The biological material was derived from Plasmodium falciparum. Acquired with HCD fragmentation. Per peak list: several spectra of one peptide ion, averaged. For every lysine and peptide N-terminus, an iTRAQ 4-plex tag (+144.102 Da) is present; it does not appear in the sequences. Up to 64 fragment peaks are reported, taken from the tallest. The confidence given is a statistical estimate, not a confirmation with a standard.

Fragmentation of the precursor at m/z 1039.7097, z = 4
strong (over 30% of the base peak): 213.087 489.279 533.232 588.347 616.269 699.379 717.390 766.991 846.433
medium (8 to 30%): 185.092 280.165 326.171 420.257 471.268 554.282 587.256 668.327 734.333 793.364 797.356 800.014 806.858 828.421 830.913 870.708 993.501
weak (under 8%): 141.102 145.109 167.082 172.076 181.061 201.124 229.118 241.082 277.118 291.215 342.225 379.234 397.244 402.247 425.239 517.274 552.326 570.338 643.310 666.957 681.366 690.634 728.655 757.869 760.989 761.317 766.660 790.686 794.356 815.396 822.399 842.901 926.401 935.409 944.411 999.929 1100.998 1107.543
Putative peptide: ESGDT[Phospho]PKREEDEQEANDVPDLVENFEEVS[Phospho]KE
Confidence: 0.99
Theoretical neutral mass: 4154.8096 Da; Residues whose order the peaks leave open: E1-D4, T5-D11, E12-Q13, P19-D20, L21-F25, E26-V28, K30-E31
Identified fragments: 145.109: cleaved tag; 185.092: int. PD-CO; 201.124: int. DL-CO; 213.087: int. PD; 229.118: int. DL; 277.118: int. FE; 326.171: int. PDL; 402.247: y2-H2O; 420.257: y2; 425.239: int. VPDL; 489.279: y3-H3PO4; 533.232: b4; 554.282: int. PDLVE; 587.256: y3; 588.347: y4-H3PO4; 616.269: b5-H3PO4; 666.957: b14³⁺; 668.327: int. PDLVEN; 690.634: b15³⁺; 717.390: y5-H3PO4; 728.655: b16³⁺; 757.869: b11-H3PO4²⁺; 766.991: b17³⁺; 797.356: y5-H2O; 800.014: b18³⁺; 806.858: b11²⁺; 822.399: b12-H3PO4²⁺; 830.913: y13-H3PO4²⁺; 846.433: y6-H3PO4; 870.708: b20³⁺; 926.401: y6-H2O; 935.409: b13²⁺; 944.411: y6; 993.501: y7-H3PO4; 999.929: b14²⁺; 1100.998: b17-H3PO4²⁺; 1107.543: y8-H3PO4